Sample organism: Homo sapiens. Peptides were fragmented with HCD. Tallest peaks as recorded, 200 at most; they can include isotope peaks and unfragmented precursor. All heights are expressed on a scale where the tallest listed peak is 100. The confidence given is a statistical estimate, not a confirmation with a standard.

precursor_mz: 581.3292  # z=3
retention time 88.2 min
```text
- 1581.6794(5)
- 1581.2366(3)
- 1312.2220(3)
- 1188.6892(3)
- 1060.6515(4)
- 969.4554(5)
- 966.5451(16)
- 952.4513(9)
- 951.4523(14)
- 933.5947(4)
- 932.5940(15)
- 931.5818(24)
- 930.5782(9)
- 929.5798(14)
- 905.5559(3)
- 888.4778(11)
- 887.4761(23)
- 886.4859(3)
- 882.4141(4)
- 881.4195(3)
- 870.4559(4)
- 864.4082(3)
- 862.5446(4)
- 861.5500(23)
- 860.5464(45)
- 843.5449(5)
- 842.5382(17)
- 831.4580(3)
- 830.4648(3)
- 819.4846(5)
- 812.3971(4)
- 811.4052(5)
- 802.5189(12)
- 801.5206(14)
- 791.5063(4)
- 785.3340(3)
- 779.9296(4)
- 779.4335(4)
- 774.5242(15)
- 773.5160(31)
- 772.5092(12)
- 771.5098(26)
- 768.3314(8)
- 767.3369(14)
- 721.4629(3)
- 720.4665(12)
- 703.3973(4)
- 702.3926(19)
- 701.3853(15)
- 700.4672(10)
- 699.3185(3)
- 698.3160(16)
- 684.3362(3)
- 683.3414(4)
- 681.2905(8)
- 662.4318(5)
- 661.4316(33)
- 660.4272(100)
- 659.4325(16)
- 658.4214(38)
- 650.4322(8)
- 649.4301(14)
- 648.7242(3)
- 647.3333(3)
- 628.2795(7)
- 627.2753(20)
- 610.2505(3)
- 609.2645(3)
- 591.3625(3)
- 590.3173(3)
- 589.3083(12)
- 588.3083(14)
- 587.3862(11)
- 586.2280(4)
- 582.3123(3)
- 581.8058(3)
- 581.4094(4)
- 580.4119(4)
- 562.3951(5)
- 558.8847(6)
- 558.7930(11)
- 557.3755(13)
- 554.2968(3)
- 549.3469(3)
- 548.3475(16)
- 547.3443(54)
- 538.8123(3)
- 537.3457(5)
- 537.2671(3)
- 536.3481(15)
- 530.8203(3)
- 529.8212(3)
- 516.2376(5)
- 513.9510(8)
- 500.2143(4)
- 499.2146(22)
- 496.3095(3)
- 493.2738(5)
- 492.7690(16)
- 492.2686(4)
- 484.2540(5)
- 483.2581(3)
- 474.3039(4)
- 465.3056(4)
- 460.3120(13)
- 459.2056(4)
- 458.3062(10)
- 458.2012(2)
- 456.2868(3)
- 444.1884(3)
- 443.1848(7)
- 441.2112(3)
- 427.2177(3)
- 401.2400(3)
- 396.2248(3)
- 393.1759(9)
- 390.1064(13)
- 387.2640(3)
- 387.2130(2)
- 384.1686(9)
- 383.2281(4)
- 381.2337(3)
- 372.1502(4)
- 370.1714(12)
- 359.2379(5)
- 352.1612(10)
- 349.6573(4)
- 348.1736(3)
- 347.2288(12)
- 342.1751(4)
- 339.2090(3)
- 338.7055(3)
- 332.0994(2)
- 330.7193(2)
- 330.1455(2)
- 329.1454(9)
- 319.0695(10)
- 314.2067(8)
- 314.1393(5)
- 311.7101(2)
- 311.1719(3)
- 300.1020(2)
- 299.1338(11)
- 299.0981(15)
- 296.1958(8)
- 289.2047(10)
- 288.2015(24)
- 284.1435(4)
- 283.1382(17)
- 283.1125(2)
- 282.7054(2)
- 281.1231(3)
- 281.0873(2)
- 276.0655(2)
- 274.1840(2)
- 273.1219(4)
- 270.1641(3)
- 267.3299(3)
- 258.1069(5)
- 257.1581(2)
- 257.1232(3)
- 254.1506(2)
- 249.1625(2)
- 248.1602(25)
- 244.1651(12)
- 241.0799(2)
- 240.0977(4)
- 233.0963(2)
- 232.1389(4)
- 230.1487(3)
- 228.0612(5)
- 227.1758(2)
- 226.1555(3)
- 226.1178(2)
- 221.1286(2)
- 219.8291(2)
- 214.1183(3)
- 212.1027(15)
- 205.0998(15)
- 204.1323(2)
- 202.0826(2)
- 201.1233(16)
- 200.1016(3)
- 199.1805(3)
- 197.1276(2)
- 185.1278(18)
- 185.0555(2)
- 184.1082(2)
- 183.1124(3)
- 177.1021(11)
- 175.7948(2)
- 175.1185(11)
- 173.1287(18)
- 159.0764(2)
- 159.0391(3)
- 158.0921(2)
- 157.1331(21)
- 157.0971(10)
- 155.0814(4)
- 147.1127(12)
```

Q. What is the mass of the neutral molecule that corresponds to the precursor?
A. Using (m/z − 1.00728) × 3, the mass is 1740.966 Da.

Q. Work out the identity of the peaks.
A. 147.1127 y1 +K | 248.1602 y2 +T | 347.2288 y3 +V | 460.3120 y4 +L | 547.3443 y5 +S | 660.4272 y6 +L | 330.7193 y6++ | 773.5160 y7 +I | 387.2640 y7++ | 860.5464 y8 +S | 931.5818 y9 +A | 1188.6892 y11 +EQ | 779.4335 y15++ | 185.1278 b2 +LA | 396.2248 b4 +PN | 483.2581 b5 +S | 554.2968 b6 +A | 683.3414 b7 +E | 811.4052 b8 +Q | 969.4554 b10 +AS | 230.1487 y2-H2O | 842.5382 y8-H2O | 537.2671 b6-NH3 | 864.4082 b9-H2O | 951.4523 b10-H2O | 157.1331 a2 | 281.1231 internal-PNS-H2O | 283.1382 internal-APN | 296.1958 internal-SIL-H2O | 299.1338 internal-PNS | 314.2067 internal-SIL | 329.1454 internal-AEQ | 370.1714 internal-APNS | 401.2400 internal-SILS | 499.2146 internal-PNSAE | 627.2753 internal-PNSAEQ | 249.1625 y2 isotope | 284.1435 internal-APN isotope | 330.1455 internal-AEQ isotope | 500.2143 internal-PNSAE isotope | 548.3475 y5 isotope | 549.3469 y5 2nd isotope | 628.2795 internal-PNSAEQ isotope | 661.4316 y6 isotope | 662.4318 y6 2nd isotope | 774.5242 y7 isotope | 779.9296 y15++ isotope | 843.5449 y8-H2O isotope | 861.5500 y8 isotope | 952.4513 b10-H2O isotope

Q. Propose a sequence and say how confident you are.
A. LAPNSAEQASILSLVTK
Match confidence: 0.99

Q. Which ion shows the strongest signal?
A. It is y6 at m/z 660.4272: the last 6 residues (LSLVTK), charge 1+.

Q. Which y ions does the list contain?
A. y1, y2, y3, y4, y5, y6, y7, y8, y9, y11 and y15.

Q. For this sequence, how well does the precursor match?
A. Error +2.1 ppm vs. calculated m/z 581.3280.

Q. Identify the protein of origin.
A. Interleukin enhancer-binding factor 2 (ILF2, Q12905), residues 64 to 80.